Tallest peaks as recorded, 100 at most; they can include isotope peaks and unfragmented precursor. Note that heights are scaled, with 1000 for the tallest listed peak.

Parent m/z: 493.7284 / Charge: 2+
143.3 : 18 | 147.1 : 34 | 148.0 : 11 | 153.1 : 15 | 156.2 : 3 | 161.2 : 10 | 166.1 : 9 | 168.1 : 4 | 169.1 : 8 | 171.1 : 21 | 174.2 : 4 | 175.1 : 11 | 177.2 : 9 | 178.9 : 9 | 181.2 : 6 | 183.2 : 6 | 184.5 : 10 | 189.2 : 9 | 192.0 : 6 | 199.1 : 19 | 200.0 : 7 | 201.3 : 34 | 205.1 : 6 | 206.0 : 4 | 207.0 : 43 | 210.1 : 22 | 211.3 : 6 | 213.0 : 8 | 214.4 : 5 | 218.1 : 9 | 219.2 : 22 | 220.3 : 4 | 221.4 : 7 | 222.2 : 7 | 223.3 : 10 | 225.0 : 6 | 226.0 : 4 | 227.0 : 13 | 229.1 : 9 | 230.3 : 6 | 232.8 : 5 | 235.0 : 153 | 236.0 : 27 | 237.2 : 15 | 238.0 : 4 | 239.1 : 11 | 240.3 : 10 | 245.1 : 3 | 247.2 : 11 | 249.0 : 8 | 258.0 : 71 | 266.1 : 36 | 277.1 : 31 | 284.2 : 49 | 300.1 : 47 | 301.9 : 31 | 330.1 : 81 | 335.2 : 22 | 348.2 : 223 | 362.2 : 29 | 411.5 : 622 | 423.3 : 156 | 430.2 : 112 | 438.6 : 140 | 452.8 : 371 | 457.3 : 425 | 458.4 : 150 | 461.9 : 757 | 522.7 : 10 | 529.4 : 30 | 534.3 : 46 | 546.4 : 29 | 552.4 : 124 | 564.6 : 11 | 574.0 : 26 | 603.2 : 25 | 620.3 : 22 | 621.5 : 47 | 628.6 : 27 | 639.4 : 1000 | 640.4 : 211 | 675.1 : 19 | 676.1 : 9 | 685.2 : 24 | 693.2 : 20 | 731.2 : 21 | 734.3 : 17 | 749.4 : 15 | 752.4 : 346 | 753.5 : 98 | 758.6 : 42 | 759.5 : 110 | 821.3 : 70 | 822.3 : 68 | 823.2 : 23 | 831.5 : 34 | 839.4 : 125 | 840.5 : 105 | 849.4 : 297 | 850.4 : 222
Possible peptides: {"M[Oxidation]SLSEFEK": "confident, 99%"}
Elemental formula: C42H67N9O16S
Bonds covered: 6 of 7
Protein: DNA topoisomerase 4 subunit A (parC, Q45066)
Measured neutral mass: 985.442 Da
Annotation:
m/z 639.4: y5+
m/z 411.5: y7-H2O++
m/z 752.4: y6+
m/z 348.2: b3+
m/z 640.4: y5+ isotope
m/z 423.3: y3+
m/z 235.0: b2+
m/z 839.4: y7+
m/z 552.4: y4+
m/z 753.5: y6+ isotope
m/z 330.1: b3-H2O+
m/z 534.3: y4-H2O+
m/z 147.1: y1+

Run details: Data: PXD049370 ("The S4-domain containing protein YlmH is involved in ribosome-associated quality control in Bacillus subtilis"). The biological source of the sample is Bacillus subtilis subsp. subtilis str. 168. Sample conditions: strain: 168; material: cells; medium: LB; extract: anti-FLAG affinity pull-down, in-gel tryptic digest. The proteins underwent trypsin digestion. Data were collected on Q Exactive Plus. Expect fragment mass errors of up to 0.5 m/z.